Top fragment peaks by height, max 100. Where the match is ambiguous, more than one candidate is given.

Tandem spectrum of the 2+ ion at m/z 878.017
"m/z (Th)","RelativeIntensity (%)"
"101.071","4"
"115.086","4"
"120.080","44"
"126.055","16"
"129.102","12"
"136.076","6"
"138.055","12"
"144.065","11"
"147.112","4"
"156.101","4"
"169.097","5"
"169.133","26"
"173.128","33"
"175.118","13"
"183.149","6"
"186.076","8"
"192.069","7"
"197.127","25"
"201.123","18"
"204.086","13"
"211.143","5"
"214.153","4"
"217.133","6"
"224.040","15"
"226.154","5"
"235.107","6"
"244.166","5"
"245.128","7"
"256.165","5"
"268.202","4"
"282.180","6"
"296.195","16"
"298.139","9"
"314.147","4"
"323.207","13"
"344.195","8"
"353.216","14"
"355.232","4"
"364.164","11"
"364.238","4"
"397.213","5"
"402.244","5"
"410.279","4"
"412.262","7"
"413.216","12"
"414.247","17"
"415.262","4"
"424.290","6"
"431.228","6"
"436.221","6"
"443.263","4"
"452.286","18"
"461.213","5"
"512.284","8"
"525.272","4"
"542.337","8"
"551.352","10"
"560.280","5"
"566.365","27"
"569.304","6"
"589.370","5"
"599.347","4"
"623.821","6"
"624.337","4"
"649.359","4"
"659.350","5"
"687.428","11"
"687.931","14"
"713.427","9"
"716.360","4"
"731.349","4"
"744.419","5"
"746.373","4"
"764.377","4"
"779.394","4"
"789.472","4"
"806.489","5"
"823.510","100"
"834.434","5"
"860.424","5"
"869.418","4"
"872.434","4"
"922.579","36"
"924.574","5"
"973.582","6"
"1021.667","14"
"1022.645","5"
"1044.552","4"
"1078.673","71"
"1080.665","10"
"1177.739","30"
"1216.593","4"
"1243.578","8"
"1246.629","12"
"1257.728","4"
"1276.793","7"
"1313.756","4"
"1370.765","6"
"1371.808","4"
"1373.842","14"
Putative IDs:
1. FSFPVVGVVPAIKPAAR, 99%
Modifications: none | Chemical formula: C85H135N21O19 | Theoretical neutral mass: 1754.0243 Da | Share of listed intensity explained: 57% | Neutral mass: 1754.019 Da | Stretches of unproven order: F1-S2, P10-I12, P14-A16
Fragment ions:
120.080 → Imm-F
169.097 → internal PA
169.133 → internal PV-CO
175.118 → y1
197.127 → internal PV
217.133 → internal FP-CO
226.154 → internal KP
235.107 → b2
245.128 → internal FP
256.165 → internal VVG
282.180 → internal PAI
296.195 → internal PVV
344.195 → internal FPV
353.216 → internal PVVG
355.232 → internal VVGV
364.164 → b3-H2O
397.213 → y4-NH3
412.262 → y8²⁺
414.247 → y4
431.228 → internal SFPV
443.263 → internal FPVV
452.286 → internal PVVGV
461.213 → b4-H2O
542.337 → y5
551.352 → internal PVVGVV
560.280 → b5-H2O
589.370 → y12²⁺
659.350 → b6-H2O
687.428 → y14²⁺
687.931 → y14²⁺ M+1
806.489 → y8-NH3
823.510 → y8
922.579 → y9
1021.667 → y10
1078.673 → y11
1177.739 → y12
1276.793 → y13
1373.842 → y14

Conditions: The proteins were cleaved with trypsin. Source instrument: Q Exactive HF.